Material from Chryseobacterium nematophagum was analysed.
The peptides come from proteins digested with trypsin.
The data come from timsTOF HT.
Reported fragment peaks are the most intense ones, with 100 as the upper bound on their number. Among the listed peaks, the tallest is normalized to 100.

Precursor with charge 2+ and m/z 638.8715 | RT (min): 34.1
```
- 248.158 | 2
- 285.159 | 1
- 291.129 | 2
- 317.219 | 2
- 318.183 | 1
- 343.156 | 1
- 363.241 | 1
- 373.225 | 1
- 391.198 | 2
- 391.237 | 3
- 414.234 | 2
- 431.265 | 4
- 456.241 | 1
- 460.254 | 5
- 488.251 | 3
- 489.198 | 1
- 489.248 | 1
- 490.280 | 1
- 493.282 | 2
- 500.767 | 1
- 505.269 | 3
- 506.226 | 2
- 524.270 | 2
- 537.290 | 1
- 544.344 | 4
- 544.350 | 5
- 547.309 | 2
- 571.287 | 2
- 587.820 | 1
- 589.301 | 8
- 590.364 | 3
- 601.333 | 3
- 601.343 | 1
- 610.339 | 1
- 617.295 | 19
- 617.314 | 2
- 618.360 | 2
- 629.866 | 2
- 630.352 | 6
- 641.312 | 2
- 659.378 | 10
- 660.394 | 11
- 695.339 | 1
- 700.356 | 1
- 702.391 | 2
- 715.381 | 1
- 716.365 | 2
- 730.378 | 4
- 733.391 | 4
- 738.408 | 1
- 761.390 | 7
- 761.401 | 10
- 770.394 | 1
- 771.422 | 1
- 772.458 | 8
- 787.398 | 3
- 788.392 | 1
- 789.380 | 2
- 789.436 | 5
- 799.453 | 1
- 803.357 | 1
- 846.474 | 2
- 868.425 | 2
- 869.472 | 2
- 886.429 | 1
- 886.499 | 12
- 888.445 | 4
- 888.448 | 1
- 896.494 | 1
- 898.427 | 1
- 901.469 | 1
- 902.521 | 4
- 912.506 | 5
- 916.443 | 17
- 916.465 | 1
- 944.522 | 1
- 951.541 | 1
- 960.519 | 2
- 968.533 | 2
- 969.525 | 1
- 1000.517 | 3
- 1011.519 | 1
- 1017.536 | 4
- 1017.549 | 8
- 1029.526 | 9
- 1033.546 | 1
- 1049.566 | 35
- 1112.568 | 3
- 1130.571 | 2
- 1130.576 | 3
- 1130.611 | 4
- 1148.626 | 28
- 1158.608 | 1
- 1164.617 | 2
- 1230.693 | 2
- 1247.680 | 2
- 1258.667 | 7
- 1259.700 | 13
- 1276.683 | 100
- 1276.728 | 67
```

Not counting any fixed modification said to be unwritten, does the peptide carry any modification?
No, none to report.

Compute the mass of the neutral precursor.
1275.728 Da, the result of (m/z minus 1.00728) times 2.

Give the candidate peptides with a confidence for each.
KVYNLDINGLK
Reliability: almost certain

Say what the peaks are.
317.219 (y3) | 431.265 (y4) | 544.344 (y5) | 659.378 (y6) | 772.458 (y7) | 886.499 (y8) | 1049.566 (y9) | 1148.626 (y10) | 391.237 (b3) | 505.269 (b4) | 618.360 (b5) | 733.391 (b6) | 846.474 (b7) | 960.519 (b8) | 1017.536 (b9) | 1130.611 (b10) | 414.234 (y4-NH3) | 869.472 (y8-NH3) | 373.225 (b3-H2O) | 488.251 (b4-NH3) | 601.333 (b5-NH3) | 715.381 (b6-H2O) | 716.365 (b6-NH3) | 1000.517 (b9-NH3) | 500.767 (b9-NH3(2+)) | 363.241 (a3) | 590.364 (a5) | 629.866 (prec-H2O(2+)) | 630.352 (prec-NH3(2+)) | 1276.728 (prec) | 285.159 (internal ING) | 391.198 (internal YNL) | 506.226 (internal YNLD)

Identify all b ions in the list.
b3, b4, b5, b6, b7, b8, b9 and b10.

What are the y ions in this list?
y3, y4, y5, y6, y7, y8, y9 and y10.

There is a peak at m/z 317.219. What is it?
At m/z 317.219: y3, corresponding to the last 3 residues (GLK), charge 1+.